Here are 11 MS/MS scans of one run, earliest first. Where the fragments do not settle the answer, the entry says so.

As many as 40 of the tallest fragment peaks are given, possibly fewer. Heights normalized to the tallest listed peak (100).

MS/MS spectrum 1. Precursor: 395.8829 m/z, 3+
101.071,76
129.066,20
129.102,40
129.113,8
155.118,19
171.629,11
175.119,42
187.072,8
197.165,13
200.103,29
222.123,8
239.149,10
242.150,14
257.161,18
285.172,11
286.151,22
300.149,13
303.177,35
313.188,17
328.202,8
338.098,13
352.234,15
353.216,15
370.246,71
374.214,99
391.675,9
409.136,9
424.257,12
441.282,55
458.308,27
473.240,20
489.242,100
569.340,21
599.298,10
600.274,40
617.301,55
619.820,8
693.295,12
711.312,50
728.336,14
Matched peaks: 175.119 is y1, 303.177 is y2, 374.214 is y3, 489.242 is y4, 617.301 is y5, 257.161 is b2, 370.246 is b3, 441.282 is b4, 569.340 is b5, 285.172 is b5 2+, 286.151 is y2-NH3, 600.274 is y5-NH3, 300.149 is y5-H2O 2+, 728.336 is y6-NH3, 239.149 is b2-H2O, 352.234 is b3-H2O, 353.216 is b3-NH3, 424.257 is b4-NH3, 187.072 is int(DA), 200.103 is int(AQ), 242.150 is int(QI), 313.188 is int(QIA), 101.071 is imm(Q), 129.113 is imm(R)
Sequences that fit:
1) KQIAQQDAQR (99%)
Modifications: none
Monoisotopic mass: 1184.6262 Da
Bonds covered: 8 of 9
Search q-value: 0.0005
Protein: Prohibitin-2 (PHB2, P50085)

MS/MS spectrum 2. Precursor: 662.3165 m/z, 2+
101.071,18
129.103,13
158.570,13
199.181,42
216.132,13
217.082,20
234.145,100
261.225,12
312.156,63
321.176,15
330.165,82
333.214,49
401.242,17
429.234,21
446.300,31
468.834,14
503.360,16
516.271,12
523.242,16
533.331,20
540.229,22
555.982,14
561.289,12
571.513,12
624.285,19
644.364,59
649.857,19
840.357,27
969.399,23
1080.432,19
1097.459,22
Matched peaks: 234.145 is y2, 321.176 is y3, 523.242 is y5, 624.285 is y6, 840.357 is y8, 969.399 is y9, 1097.459 is y10, 129.103 is y1-H2O, 216.132 is y2-H2O, 1080.432 is y10-NH3, 540.229 is y10-H2O 2+, 199.181 is a2, 101.071 is imm(Q)
Sequences that fit:
1) ILQESETSN[+0.9840]SSK (95%)
Modifications: deamidation on N9
Monoisotopic mass: 1322.6202 Da
Bonds covered: 7 of 11
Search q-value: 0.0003
Protein: MIOREX complex component 9 (MRX9, Q07349)

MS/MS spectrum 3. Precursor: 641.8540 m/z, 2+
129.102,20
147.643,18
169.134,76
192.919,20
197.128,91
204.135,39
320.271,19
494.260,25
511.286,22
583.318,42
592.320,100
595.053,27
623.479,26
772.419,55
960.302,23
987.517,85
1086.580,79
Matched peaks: 204.135 is y2, 772.419 is y7, 987.517 is y10, 494.260 is y10 2+, 1086.580 is y11, 592.320 is y12 2+, 197.128 is b2, 511.286 is b6, 129.102 is y1-H2O, 583.318 is y12-H2O 2+, 169.134 is a2
Sequences that fit:
1) VPVGGTPIKDN[+0.9840]GK (90%)
Modifications: deamidation on N11
Monoisotopic mass: 1281.6929 Da
Bonds covered: 5 of 12
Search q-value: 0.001
Protein: Protein SCO1, mitochondrial (SCO1, P23833)

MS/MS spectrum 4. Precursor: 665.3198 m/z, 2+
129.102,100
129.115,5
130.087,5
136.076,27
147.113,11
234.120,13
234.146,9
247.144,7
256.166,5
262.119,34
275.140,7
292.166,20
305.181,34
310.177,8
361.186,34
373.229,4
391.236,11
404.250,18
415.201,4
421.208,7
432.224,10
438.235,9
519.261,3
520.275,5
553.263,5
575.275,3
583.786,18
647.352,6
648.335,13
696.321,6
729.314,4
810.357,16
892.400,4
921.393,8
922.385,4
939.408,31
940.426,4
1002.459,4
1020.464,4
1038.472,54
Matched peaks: 147.113 is y1, 310.177 is y2, 438.235 is y3, 553.263 is y4, 696.321 is y5, 810.357 is y6, 939.408 is y7, 1038.472 is y8, 583.786 is y9 2+, 292.166 is b2, 391.236 is b3, 520.275 is b4, 892.400 is b7, 1020.464 is b8, 129.102 is y1-H2O, 130.087 is y1-NH3, 421.208 is y3-NH3, 921.393 is y7-H2O, 922.385 is y7-NH3, 575.275 is y9-NH3 2+, 275.140 is b2-NH3, 373.229 is b3-H2O, 1002.459 is b8-H2O, 136.076 is imm(Y)
Sequences that fit:
1) YKVENE[+14.0157]DQYK (85%)
2) something unlisted (15%)
Modifications: methylation on E6
Monoisotopic mass: 1328.6248 Da
Bonds covered: 9 of 9
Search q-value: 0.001
Protein: Cytochrome c oxidase subunit 6, mitochondrial (COX6, P00427)

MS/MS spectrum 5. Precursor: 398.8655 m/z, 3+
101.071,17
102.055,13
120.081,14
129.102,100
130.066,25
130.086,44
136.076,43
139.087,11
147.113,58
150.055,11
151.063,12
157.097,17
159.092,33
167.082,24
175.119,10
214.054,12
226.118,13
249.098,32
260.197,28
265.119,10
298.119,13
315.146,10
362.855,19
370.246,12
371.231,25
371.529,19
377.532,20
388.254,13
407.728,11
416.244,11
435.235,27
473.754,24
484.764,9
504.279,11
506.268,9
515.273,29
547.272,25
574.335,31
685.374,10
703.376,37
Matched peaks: 147.113 is y1, 260.197 is y2, 388.254 is y3, 574.335 is y4, 703.376 is y5, 416.244 is y6 2+, 473.754 is y7 2+, 547.272 is y8 2+, 129.102 is y1-H2O, 130.086 is y1-NH3, 370.246 is y3-H2O, 371.231 is y3-NH3, 685.374 is y5-H2O, 407.728 is y6-NH3 2+, 515.273 is y8-CH4SO 2+, 377.532 is precursor-CH4SO 3+, 101.071 is imm(Q), 102.055 is imm(E), 159.092 is imm(W)
Sequences that fit:
1) TM[+15.9949]N[+0.9840]KEWQLK (99%)
Modifications: oxidation on M2 and deamidation on N3
Monoisotopic mass: 1193.5751 Da
Bonds covered: 8 of 8
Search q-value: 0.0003
Protein: Cytochrome c oxidase subunit 5A, mitochondrial (COX5A, P00424)

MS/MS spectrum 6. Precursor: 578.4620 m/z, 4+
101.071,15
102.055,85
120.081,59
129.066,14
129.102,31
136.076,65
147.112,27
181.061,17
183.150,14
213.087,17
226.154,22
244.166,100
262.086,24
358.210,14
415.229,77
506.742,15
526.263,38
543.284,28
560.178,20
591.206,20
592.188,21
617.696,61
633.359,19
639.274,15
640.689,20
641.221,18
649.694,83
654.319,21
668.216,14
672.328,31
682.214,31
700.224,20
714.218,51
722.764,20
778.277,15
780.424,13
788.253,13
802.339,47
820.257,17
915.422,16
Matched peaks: 147.112 is y1, 244.166 is y2, 358.210 is y3, 415.229 is y4, 543.284 is y5, 672.328 is y6, 641.221 is y11 2+, 722.764 is y12 2+, 262.086 is b2, 591.206 is b5, 129.102 is y1-H2O, 226.154 is y2-H2O, 526.263 is y5-NH3, 654.319 is y6-H2O, 778.277 is y13-H2O 2+, 213.087 is int(PD), 101.071 is imm(Q), 102.055 is imm(E), 120.081 is imm(F), 136.076 is imm(Y)
Sequences that fit:
1) NM[+15.9949]AEEFEYDDEPDEQGNPK with a calcium ion in place of two protons (+37.947 Da); the site is not settled (90%)
Protein: Cytochrome c1, heme protein, mitochondrial (CYT1, P07143)

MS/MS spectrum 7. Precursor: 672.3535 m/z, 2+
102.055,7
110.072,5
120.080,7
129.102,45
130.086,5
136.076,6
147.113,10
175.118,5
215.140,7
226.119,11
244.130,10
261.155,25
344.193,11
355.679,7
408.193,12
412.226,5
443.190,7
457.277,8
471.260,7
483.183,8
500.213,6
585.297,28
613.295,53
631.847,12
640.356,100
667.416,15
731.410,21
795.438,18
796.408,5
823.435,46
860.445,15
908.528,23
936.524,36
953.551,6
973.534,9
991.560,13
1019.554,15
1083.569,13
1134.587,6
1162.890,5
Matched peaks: 147.113 is y1, 261.155 is y2, 408.193 is y3, 731.410 is y6, 443.190 is b3, 500.213 is b4, 613.295 is b5, 355.679 is b6 2+, 823.435 is b7, 412.226 is b7 2+, 936.524 is b8, 1083.569 is b9, 129.102 is y1-H2O, 130.086 is y1-NH3, 244.130 is y2-NH3, 344.193 is y3-CH4SO, 457.277 is y4-CH4SO, 667.416 is y6-CH4SO, 483.183 is b4-NH3, 1019.554 is b9-CH4SO, 795.438 is a7, 908.528 is a8, 640.356 is precursor-CH4SO 2+, 102.055 is imm(E)
Sequences that fit:
1) [+27.9949]-REEGIPLLM[+15.9949]NK (80%)
2) something unlisted (20%)

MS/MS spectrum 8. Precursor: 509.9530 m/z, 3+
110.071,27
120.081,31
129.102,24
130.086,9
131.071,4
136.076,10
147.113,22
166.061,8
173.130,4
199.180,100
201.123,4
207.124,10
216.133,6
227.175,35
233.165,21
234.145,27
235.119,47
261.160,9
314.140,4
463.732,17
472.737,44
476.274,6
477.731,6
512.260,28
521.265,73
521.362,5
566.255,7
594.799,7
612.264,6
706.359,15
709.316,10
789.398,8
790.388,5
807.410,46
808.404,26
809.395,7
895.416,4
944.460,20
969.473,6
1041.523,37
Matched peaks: 147.113 is y1, 234.145 is y2, 476.274 is y4, 706.359 is y6, 807.410 is y7, 472.737 is y8 2+, 1041.523 is y9, 521.265 is y9 2+, 594.799 is y10 2+, 227.175 is b2, 129.102 is y1-H2O, 130.086 is y1-NH3, 216.133 is y2-H2O, 789.398 is y7-H2O, 790.388 is y7-NH3, 463.732 is y8-H2O 2+, 512.260 is y9-H2O 2+, 199.180 is a2, 207.124 is int(PH-CO), 233.165 is int(LF-CO), 235.119 is int(PH), 261.160 is int(LF), 566.255 is int(PHTTE), 709.316 is int(PHTTEE[+14.0157]), 110.071 is imm(H), 120.081 is imm(F)
Sequences that fit:
1) IILFPHTTEE[+14.0157]VSK (80%)
2) IILFPHTTE[+14.0157]EVSK (5%)
Protein: D-lactate dehydrogenase [cytochrome] 1, mitochondrial (DLD1, P32891)

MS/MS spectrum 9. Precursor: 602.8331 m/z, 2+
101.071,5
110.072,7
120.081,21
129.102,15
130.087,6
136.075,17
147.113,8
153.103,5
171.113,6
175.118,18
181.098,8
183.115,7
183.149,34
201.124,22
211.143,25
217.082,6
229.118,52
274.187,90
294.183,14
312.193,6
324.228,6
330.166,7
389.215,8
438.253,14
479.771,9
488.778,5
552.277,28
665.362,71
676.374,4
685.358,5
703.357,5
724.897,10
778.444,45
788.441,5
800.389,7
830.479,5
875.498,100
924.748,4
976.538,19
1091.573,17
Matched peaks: 175.118 is y1, 274.187 is y2, 389.215 is y3, 552.277 is y4, 665.362 is y5, 778.444 is y6, 875.498 is y7, 438.253 is y7 2+, 976.538 is y8, 488.778 is y8 2+, 1091.573 is y9, 229.118 is b2, 330.166 is b3, 479.771 is y8-H2O 2+, 201.124 is a2, 183.149 is int(PI-CO), 211.143 is int(PI), 217.082 is int(DT), 294.183 is int(TPI-H2O), 312.193 is int(TPI), 324.228 is int(PII), 136.075 is imm(Y)
Sequences that fit:
1) LDTPIIYDVR (99%)
Modifications: none
Monoisotopic mass: 1203.6499 Da
Bonds covered: 9 of 9
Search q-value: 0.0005
Protein: Prohibitin-2 (PHB2, P50085)

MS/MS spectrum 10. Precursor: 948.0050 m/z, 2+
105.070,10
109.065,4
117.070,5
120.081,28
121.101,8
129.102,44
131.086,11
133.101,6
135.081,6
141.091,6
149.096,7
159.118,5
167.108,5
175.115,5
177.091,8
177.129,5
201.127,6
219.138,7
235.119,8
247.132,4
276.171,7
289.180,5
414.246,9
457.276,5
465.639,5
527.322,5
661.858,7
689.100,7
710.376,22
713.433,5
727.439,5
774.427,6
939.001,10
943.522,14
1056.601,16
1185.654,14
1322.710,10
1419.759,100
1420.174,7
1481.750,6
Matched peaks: 414.246 is y4, 527.322 is y5, 713.433 is y7, 943.522 is y9, 1056.601 is y10, 1185.654 is y11, 1322.710 is y12, 661.858 is y12 2+, 1419.759 is y13, 774.427 is y14 2+, 710.376 is b6, 1481.750 is b13, 939.001 is precursor-H2O 2+, 235.119 is int(PH), 276.171 is int(FK), 120.081 is imm(F)
Sequences that fit:
1) [+27.9949]-TAFKPHELTESVLPAAR (80%)
2) something unlisted (20%)

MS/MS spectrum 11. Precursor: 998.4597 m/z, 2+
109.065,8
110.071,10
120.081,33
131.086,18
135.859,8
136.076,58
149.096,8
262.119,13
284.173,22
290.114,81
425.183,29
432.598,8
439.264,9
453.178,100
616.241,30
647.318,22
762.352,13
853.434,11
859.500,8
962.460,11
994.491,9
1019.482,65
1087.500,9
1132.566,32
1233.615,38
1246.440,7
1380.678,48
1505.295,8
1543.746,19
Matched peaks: 284.173 is y2, 647.318 is y5, 962.460 is y8, 1019.482 is y9, 1132.566 is y10, 1233.615 is y11, 1380.678 is y12, 1543.746 is y13, 290.114 is b2, 453.178 is b3, 616.241 is b4, 262.119 is a2, 425.183 is a3, 110.071 is imm(H), 120.081 is imm(F), 136.076 is imm(Y)
Sequences that fit:
1) [+27.9949]-NFYYFTIGSIDSFEHK (90%)
Modifications: formylation on the N-terminus
Monoisotopic mass: 1994.9050 Da
Bonds covered: 9 of 15
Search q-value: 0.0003
Protein: Mitochondrial inner membrane m-AAA protease component YTA12 (YTA12, P40341)

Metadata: The analysed material came from Saccharomyces cerevisiae. The study asks how assembly of respiratory complex IV and ATP synthase (complex V) is coordinated in yeast mitochondria, identifying the protein Mra1 as a brake on complex IV assembly. Mitochondria from wild-type and knockout yeast were analysed by complexome profiling (blue-native gel slices) and by differential label-free proteomics of triplicate mitochondrial preparations. Recorded for this sample: material: mitochondria. Peptides were produced with trypsin as the protease. The mass spectrometer was Orbitrap Exploris 480.